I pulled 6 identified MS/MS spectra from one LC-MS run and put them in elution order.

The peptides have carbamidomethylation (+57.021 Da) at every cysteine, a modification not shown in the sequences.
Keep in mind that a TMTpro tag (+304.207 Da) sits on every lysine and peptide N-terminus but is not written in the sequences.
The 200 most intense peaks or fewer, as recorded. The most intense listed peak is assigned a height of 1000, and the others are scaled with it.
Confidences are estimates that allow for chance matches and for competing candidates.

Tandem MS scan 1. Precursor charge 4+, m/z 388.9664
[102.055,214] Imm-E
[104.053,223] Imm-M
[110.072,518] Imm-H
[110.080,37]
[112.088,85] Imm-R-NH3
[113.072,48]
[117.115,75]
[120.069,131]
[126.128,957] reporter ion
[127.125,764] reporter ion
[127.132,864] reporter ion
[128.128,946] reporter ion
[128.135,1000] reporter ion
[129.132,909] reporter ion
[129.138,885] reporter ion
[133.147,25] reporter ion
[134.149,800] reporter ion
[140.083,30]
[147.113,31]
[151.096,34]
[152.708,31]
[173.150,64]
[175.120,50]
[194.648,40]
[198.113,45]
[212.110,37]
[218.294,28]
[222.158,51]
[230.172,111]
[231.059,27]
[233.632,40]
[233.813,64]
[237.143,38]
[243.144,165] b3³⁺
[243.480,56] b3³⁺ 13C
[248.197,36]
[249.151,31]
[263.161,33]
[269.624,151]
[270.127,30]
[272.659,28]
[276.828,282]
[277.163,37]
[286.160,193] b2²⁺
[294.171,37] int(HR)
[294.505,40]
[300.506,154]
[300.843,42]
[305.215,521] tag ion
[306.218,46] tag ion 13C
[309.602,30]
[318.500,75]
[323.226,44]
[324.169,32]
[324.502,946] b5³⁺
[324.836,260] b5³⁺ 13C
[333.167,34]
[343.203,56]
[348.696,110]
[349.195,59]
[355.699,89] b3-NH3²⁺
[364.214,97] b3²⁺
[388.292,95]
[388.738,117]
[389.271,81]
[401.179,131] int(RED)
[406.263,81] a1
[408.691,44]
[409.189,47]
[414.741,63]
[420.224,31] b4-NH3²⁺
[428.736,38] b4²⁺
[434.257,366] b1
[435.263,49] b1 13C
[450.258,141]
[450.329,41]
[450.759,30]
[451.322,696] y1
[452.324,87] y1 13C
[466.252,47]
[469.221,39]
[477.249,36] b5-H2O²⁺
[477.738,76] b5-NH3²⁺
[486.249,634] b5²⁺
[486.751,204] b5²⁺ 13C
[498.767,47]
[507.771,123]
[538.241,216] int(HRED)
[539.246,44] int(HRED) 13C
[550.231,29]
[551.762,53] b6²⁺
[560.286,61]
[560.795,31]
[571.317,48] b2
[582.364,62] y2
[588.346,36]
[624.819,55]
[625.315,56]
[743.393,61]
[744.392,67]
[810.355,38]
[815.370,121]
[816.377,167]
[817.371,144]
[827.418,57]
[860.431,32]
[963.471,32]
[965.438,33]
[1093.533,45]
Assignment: EHREDMK
Reliability: 0.95
Error: +2.6 ppm
Cleavages seen: 6 of 6

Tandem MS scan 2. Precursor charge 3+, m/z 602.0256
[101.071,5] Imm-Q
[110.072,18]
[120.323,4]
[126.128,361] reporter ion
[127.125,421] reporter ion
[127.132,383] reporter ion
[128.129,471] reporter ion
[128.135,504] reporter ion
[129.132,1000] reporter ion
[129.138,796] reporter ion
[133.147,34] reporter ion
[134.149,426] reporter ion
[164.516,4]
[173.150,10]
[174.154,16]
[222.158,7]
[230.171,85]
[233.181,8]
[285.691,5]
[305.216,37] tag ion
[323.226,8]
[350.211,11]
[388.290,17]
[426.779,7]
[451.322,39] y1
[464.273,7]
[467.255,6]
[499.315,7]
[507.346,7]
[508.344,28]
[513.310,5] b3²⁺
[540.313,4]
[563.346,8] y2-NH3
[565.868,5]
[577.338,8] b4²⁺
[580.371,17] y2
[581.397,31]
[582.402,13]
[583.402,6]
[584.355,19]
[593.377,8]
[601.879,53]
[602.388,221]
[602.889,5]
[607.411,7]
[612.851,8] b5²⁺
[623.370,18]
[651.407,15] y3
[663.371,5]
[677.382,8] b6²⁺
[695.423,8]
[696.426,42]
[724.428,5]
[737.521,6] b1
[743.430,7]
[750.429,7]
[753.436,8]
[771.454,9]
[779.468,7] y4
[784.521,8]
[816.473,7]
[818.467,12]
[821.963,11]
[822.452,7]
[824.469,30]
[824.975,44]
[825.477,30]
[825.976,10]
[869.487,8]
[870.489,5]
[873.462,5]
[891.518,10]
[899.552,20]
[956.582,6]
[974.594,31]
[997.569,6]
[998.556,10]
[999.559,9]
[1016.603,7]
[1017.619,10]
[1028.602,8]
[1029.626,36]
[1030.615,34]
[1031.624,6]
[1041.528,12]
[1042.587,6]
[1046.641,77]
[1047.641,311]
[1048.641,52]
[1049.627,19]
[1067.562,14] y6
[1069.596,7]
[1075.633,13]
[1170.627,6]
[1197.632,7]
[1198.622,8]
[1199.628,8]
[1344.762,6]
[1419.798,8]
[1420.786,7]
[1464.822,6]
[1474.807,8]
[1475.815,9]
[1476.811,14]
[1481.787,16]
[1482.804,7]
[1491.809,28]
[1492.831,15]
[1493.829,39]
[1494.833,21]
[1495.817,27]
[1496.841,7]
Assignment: KCQQAEK
Reliability: 0.90
Error: +3.1 ppm
Cleavages seen: 5 of 6

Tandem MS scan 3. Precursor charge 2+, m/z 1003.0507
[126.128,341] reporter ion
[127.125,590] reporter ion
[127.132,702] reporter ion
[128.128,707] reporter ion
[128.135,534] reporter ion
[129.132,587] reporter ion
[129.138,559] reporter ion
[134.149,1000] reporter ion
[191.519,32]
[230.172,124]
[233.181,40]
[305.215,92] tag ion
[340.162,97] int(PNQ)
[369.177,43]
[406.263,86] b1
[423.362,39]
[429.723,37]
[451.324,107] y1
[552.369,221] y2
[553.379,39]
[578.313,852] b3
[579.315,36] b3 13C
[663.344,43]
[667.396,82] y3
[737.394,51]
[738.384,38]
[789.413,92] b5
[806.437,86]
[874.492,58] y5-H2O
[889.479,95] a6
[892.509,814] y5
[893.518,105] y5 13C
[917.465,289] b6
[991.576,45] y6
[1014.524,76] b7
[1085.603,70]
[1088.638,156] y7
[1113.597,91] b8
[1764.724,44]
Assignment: TGDPNQPVPQDTK
Reliability: 0.99
Error: +4.8 ppm
Cleavages seen: 9 of 12

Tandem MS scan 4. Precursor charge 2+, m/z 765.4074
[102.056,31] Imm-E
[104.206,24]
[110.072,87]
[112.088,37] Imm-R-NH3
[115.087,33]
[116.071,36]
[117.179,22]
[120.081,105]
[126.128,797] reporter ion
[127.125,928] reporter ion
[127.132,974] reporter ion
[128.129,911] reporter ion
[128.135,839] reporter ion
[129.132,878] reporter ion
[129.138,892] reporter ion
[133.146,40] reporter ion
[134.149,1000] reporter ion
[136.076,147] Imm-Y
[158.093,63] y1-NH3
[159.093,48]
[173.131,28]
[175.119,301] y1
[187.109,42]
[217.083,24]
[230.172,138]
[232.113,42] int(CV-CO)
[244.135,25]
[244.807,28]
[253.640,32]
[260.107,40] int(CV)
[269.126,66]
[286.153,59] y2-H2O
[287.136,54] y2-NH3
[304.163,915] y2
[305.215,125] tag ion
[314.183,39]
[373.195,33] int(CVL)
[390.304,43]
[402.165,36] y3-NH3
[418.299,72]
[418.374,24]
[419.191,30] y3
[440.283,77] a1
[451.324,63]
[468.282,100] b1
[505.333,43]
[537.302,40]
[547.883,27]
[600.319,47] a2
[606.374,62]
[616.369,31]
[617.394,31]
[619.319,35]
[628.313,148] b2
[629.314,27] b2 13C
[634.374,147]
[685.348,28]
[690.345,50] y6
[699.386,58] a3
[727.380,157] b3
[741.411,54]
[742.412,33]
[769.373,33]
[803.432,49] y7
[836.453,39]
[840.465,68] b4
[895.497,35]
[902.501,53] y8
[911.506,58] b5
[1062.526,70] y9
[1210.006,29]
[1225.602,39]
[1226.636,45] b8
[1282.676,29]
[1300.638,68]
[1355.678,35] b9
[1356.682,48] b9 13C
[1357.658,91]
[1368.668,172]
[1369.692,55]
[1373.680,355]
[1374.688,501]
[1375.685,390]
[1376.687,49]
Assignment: YCVLASLDER
Reliability: 0.99
Error: +8.0 ppm
Cleavages seen: 8 of 9

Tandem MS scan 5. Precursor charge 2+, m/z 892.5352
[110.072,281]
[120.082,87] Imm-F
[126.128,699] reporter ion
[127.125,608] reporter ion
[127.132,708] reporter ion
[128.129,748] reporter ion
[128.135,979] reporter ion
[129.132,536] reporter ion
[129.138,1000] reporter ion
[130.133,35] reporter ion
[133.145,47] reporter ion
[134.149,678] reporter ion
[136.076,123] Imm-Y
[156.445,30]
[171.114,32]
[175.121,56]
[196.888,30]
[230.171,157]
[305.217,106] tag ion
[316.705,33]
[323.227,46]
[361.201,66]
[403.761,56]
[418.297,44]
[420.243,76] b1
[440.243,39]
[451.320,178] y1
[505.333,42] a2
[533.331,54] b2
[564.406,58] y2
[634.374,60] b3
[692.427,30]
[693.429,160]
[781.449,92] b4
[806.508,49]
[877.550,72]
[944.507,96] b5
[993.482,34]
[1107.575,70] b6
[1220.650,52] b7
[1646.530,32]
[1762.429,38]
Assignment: DLTFYYLIK
Reliability: 0.99
Error: +7.9 ppm
Cleavages seen: 8 of 8

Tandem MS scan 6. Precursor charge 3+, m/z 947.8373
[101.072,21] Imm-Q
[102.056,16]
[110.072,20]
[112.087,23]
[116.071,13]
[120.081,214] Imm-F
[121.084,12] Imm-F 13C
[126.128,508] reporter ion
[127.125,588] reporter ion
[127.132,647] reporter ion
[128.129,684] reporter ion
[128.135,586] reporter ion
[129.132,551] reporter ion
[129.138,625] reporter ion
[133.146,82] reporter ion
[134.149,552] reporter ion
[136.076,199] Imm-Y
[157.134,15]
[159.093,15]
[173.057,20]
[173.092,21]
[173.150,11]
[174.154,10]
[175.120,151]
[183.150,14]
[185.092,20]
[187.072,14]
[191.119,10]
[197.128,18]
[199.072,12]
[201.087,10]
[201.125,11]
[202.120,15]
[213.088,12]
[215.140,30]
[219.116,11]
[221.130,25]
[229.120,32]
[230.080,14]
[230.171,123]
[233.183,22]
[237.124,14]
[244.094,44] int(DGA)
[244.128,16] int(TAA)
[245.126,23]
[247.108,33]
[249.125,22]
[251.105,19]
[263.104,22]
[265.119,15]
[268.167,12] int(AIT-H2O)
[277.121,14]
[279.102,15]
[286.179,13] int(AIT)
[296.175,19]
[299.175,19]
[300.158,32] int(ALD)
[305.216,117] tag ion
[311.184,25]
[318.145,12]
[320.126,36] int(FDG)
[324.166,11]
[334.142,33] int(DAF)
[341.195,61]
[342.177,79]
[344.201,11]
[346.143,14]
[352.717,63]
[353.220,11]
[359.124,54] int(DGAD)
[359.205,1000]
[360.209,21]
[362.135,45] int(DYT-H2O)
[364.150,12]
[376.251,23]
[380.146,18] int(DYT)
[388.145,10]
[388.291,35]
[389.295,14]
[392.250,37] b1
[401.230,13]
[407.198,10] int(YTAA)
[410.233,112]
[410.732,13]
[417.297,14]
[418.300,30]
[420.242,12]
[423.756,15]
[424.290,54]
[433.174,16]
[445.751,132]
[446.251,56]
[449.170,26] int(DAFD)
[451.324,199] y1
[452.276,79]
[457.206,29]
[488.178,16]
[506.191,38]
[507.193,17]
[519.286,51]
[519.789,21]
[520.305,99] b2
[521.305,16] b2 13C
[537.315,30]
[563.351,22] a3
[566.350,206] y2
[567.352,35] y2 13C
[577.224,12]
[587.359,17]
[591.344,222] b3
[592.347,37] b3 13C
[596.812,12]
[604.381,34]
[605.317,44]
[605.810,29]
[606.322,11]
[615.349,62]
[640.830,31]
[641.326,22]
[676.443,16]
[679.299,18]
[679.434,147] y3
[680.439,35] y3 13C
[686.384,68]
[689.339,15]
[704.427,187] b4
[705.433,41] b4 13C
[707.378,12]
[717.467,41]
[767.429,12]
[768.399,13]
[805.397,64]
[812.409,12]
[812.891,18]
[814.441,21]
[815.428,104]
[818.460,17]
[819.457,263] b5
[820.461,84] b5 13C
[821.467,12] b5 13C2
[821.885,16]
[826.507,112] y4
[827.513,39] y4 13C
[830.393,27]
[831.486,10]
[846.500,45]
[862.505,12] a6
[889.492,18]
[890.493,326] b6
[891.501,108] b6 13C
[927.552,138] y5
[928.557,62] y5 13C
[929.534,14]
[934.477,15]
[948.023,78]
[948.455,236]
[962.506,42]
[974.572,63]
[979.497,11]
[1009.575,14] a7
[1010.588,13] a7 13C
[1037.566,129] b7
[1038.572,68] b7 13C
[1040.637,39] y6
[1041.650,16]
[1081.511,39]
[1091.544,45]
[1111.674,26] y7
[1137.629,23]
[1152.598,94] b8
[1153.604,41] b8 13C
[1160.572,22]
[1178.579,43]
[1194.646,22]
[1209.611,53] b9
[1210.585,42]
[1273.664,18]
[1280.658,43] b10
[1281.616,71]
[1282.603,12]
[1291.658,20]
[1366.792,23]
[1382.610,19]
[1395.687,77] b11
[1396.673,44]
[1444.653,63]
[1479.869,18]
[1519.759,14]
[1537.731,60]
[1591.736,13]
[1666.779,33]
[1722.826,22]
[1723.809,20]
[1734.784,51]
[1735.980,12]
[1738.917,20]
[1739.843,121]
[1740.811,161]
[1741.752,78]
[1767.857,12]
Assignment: SQALDAFDGADYTAAITFLDK
Reliability: 0.99
Error: +6.0 ppm
Cleavages seen: 18 of 20
Probably mixed in: FYAEFESLMDPSR, 2+, precursor 948.46. Ions: y1 175.120, y3 359.205, b2 615.349, b3 686.384, y7 805.397, b4 815.428, y9 1081.511, b6 1091.544, b7 1178.579, b8 1291.658, y12 1444.653, b10 1537.731

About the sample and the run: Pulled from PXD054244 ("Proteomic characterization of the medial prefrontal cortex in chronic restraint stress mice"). Species sampled: Mus musculus. Experimental condition: material: medial prefrontal cortex. The protease here was trypsin. The data come from Orbitrap Fusion Lumos.